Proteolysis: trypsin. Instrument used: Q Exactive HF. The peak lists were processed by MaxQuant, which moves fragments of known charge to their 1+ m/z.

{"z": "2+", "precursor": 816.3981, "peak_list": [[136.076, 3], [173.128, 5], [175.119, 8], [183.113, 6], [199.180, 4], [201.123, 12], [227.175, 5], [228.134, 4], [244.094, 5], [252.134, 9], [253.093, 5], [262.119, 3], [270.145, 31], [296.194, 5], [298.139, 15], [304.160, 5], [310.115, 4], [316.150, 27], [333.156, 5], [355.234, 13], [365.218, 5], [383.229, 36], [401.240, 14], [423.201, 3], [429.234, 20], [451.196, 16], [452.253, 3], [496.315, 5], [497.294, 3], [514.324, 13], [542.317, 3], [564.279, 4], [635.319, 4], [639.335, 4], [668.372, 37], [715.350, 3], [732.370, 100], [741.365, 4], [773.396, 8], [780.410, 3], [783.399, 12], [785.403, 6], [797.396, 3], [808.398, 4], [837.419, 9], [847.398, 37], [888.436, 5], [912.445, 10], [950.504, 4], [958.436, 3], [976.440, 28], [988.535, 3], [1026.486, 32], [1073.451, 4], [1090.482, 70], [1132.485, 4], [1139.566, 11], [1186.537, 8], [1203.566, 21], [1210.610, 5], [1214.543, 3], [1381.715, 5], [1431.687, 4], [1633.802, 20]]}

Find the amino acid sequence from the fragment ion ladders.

The precursor at m/z 816.3981, charge 2+, has a neutral mass of 1630.782 Da.

y series, C-terminal end first, starting from the mass of water plus a proton (19.018):
y1 175.119: +156.101 = R
y2 304.160: +129.041 = E
y3 451.196: +147.036 = M(+15.99)
y4 564.279: +113.083 = L/I
y5 635.319: +71.040 = A
y6 732.370: +97.051 = P
y7 847.398: +115.028 = D
y8 976.440: +129.042 = E
y9 1090.482: +114.042 = N
y10 1203.566: +113.084 = L/I
y12 1431.687: +228.121 = tentatively D + L/I, or E + V, order unknown
The whole peptide (MH+) lies 200.10 above the last y ion, matching tentatively L/I + S, or T + V, order unknown

Starting from a proton (1.007), the b series reads from the N-terminus:
b2 201.123: +200.116 = tentatively L/I + S, or T + V, order unknown
b3 316.150: +115.027 = perhaps D
b4 429.234: +113.084 = L/I
b5 542.317: +113.083 = L/I
b7 785.403: +243.086 = tentatively D + Q, or E + N, or G + W, order unknown

Putting the steps together: [gap 200.116][gap 115.027]LLNEDPALM(+15.99)ER. This is not a full sequence. Leu and Ile weigh the same, so both are written L.

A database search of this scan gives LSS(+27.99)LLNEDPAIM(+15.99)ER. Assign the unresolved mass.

LS weighs 200.116, for the gap of 200.116.
S(+27.99) weighs 115.027, for the gap of 115.027.
Peptide mass: 1630.787 Da (calculated).

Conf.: 0.90
Fragment annotation:
732.370 y6
1090.482 y9
847.398 y7
668.372 y6-CH4SO
1026.486 y9-CH4SO
976.440 y8
316.150 b3
1203.566 y10
429.234 b4
451.196 y3
298.139 b3-H2O
401.240 a4
514.324 a5
783.399 y7-CH4SO
201.123 b2
1139.566 y10-CH4SO
912.445 y8-CH4SO
175.119 y1
1186.537 y10-NH3
183.113 b2-H2O
785.403 b7
304.160 y2
173.128 a2
227.175 internal-LL
244.094 internal-NE
564.279 y4
228.134 internal-LN
1073.451 y9-NH3
199.180 internal-LL-CO
635.319 y5
639.335 b6-NH3
1431.687 y12
958.436 y8-H2O
542.317 b5
715.350 y6-NH3